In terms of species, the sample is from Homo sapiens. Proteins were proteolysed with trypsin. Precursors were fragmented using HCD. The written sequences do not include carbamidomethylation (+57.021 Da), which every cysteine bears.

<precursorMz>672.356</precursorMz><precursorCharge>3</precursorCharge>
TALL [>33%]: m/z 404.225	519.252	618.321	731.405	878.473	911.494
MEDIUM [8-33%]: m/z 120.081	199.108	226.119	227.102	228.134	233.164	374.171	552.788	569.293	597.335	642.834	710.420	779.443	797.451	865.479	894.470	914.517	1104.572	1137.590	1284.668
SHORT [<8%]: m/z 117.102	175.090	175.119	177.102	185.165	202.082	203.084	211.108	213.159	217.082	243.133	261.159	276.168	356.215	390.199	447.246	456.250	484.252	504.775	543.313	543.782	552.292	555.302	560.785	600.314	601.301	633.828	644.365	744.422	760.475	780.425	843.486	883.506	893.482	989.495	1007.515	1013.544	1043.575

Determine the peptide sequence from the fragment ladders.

The neutral mass of the precursor (m/z 672.356, 3+) is 2014.046 Da.

Series: y; read from: C-terminus; start: water plus a proton (19.018):
y1 175.119: +156.101 = R
y2 276.168: +101.049 = T
y(n) 404.225: +128.057 = a gap (could be Q, or A + G, in either order)
y(n) 519.252: +115.027 = D
y(n) 618.321: +99.069 = V
y(n) 731.405: +113.084 = L/I
y(n) 878.473: +147.068 = F
y(n) 1007.515: +129.042 = maybe E
y(n) 1104.572: +97.057 = P
Subtracting the last y ion from MH+: 910.48 = an unassigned stretch

Stepping through the b ions from the N-terminus, beginning from a proton (1.007):
b(n) 484.252: +483.245 = an unassigned stretch
b(n) 597.335: +113.083 = L/I
b(n) 710.420: +113.085 = L/I
b(n) 797.451: +87.031 = S
b(n) 911.494: +114.043 = N
b(n) 1137.590: +226.096 = a gap (could be E + P, in either order)
b(n) 1284.668: +147.078 = F

What the steps support is {483.245}LLSNP{129.042}FLVD{128.057}TR; they leave the rest open. Each L may be isoleucine.

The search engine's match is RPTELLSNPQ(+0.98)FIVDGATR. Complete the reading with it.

RPTE weighs 483.244, for the gap of 483.245.
Q(+0.98) weighs 129.043, for the gap of 129.042.
GA weighs 128.059, for the gap of 128.057.
Total: 2014.048 Da calculated, 2014.046 Da from the precursor.

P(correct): 99%
What each peak is:
ion	m/z
imm(F)	120.08
y1	175.12
internal IV-CO	185.17
internal PT	199.11
internal SN	202.08
internal IV	213.16
internal PQ(+0.98)	227.10
internal FI-CO	233.16
internal EL	243.13
internal FI	261.16
y2	276.17
internal PQ(+0.98)F	374.17
y4	404.23
b8-H2O++	447.25
b8++	456.25
b4	484.25
b9++	504.78
y5	519.25
y10-H2O++	543.78
y10++	552.79
b10-NH3++	560.79
b10++	569.29
b5	597.34
y6-H2O	600.31
y6	618.32
b11-H2O++	633.83
b11++	642.83
b6	710.42
y7	731.41
b7-H2O	779.44
b7-NH3	780.43
b7	797.45
y8	878.47
b8-H2O	893.48
b8-NH3	894.47
b8	911.49
y9	1007.52
y10	1104.57
b10	1137.59
b11	1284.67